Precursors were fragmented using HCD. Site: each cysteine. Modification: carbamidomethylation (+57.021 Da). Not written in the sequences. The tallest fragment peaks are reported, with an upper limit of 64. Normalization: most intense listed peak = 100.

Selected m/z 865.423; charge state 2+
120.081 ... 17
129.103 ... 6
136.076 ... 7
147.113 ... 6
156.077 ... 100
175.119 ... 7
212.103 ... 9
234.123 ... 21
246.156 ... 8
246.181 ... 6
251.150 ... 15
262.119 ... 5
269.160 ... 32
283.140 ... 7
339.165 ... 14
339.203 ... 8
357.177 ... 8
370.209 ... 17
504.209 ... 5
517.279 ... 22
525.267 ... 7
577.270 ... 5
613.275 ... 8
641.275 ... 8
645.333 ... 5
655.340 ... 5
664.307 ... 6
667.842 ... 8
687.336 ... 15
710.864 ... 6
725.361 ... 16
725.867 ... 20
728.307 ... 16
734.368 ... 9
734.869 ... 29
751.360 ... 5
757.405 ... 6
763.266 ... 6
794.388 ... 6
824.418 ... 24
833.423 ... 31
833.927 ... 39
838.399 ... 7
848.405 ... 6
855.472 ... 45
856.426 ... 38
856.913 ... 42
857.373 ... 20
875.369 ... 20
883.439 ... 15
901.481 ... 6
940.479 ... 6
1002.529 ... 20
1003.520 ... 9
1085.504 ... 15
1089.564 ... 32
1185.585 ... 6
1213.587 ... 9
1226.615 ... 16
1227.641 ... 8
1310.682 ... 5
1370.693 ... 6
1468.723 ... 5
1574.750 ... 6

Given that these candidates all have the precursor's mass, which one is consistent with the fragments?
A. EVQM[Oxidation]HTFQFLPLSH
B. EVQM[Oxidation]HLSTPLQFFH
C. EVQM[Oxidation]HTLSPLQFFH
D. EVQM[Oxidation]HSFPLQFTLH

EVQM[Oxidation]HSFPLQFTLH, listed as D.

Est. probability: 99%
Peak labels:
| m/z | ion |
|---|---|
| 120.081 | immonium F |
| 156.077 | y1 |
| 251.150 | y2-H2O |
| 269.160 | y2 |
| 339.165 | b3-H2O |
| 339.203 | internal-PLQ |
| 357.177 | b3 |
| 370.209 | y3 |
| 504.209 | b4 |
| 517.279 | y4 |
| 577.270 | b5-CH4SO |
| 613.275 | a5 |
| 641.275 | b5 |
| 645.333 | y5 |
| 655.340 | y11-CH4SO 2+ |
| 664.307 | b6-CH4SO |
| 687.336 | y11 2+ |
| 728.307 | b6 |
| 751.360 | y12 2+ |
| 833.423 | p-CH4SO 2+ |
| 833.927 | p-CH4SO 2+ isotope |
| 855.472 | y7 |
| 856.426 | p-H2O 2+ |
| 856.913 | p-NH3 2+ |
| 857.373 | b7-H2O |
| 875.369 | b7 |
| 1002.529 | y8 |
| 1085.504 | b9 |
| 1089.564 | y9 |
| 1213.587 | b10 |
| 1226.615 | y10 |
| 1574.750 | b13 |